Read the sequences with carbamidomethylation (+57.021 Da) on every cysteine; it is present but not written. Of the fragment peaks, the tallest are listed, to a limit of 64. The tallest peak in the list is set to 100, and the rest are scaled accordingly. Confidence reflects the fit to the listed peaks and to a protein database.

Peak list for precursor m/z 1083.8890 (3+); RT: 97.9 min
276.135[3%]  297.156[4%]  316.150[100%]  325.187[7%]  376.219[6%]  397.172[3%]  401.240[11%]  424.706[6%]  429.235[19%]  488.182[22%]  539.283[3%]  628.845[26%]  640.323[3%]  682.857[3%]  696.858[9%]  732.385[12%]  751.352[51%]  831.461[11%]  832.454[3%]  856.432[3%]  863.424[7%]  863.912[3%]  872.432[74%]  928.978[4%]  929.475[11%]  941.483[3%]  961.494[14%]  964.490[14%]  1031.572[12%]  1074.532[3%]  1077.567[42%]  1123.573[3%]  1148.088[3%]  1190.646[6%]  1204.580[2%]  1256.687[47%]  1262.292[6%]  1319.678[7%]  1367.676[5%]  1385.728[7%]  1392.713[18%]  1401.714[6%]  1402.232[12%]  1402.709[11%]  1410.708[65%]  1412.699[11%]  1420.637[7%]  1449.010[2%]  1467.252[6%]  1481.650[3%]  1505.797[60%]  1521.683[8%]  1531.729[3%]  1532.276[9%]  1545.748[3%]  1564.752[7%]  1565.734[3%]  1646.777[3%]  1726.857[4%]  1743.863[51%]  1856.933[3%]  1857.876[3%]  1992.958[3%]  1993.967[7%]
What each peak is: 316.150 (b3); 376.219 (y3); 401.240 (a4); 429.235 (b4); 488.182 (internal-PTCE); 628.845 (y11^2); 696.858 (b13^2); 732.385 (y6); 831.461 (y7); 863.424 (y15-18^2); 863.912 (y15-17^2); 872.432 (y15^2); 928.978 (y16^2); 929.475 (y16^2 iso1); 1031.572 (y9); 1077.567 (parent-18^3); 1256.687 (y11); 1385.728 (y12); 1392.713 (b13); 1401.714 (y25-18^2); 1410.708 (y25^2); 1467.252 (y26^2); 1505.797 (b14); 1545.748 (y13); 1646.777 (y14); 1726.857 (y15-17); 1743.863 (y15); 1856.933 (y16); 1992.958 (b18); 1993.967 (b18 iso1)
Proposed sequence: SVEIPTTNLHSNVIPTCEPQSLVENLTQK with an M+1 precursor (good, 90%)
Mods: only the fixed ones; Monoisotopic mass: 3247.6395 Da; Explained intensity: 74%; Species: Homo sapiens; Neutral mass: 3248.645 Da (M+1 peak)

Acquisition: The sample was taken from Homo sapiens. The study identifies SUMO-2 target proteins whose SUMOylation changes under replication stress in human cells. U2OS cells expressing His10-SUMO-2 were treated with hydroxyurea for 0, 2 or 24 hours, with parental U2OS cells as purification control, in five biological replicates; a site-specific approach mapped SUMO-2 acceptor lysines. The proteins were cleaved with trypsin. MS2 fragmentation method: HCD.